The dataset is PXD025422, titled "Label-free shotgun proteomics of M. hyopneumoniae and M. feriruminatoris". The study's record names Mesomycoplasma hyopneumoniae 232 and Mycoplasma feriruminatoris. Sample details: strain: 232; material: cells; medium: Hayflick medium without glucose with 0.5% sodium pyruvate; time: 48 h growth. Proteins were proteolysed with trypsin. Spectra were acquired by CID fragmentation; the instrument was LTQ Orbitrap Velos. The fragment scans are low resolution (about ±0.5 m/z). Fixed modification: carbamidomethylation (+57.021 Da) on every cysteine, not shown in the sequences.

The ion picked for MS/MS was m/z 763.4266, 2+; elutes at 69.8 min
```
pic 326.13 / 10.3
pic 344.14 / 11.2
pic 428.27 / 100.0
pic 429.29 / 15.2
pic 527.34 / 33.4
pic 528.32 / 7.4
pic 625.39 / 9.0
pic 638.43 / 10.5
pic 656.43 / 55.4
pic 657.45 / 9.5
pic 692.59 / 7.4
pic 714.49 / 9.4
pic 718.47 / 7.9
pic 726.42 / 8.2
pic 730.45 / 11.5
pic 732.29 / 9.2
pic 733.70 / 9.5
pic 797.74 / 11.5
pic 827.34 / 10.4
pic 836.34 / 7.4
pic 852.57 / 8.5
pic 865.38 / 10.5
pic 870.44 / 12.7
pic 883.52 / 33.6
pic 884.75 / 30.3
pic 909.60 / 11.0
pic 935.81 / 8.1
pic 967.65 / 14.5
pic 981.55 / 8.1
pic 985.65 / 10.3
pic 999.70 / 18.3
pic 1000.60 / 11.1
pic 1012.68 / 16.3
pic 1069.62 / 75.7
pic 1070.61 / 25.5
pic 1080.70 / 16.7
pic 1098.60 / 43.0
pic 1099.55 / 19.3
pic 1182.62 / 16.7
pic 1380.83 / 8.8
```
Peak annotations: 428.27 [y4] | 527.34 [y5] | 656.43 [y6] | 883.52 [y8] | 1012.68 [y9] | 1069.62 [y10] | 1182.62 [y11] | 344.14 [b3] | 870.44 [b8] | 1098.60 [b10] | 638.43 [y6-H2O] | 326.13 [b3-H2O] | 625.39 [b6-H2O] | 981.55 [b9-H2O] | 528.32 [y5 iso1] | 657.45 [y6 iso1] | 1070.61 [y10 iso1] | 1099.55 [b10 iso1]
Proposed sequence: LTEIGEQVEVPLAK, 99%
Chemical formula: C68H116N16O23
Monoisotopic mass: 1524.8399 Da
Mass error: -0.8 ppm
Explained intensity: 66%
Backbone bonds with an ion: 7 of 13
Protein: Trigger factor (tig, Q601G9)
Position in protein: 294-307
Taxon: Mesomycoplasma hyopneumoniae
Order not shown by the fragments: L1-E3, Q7-V8, P11-K14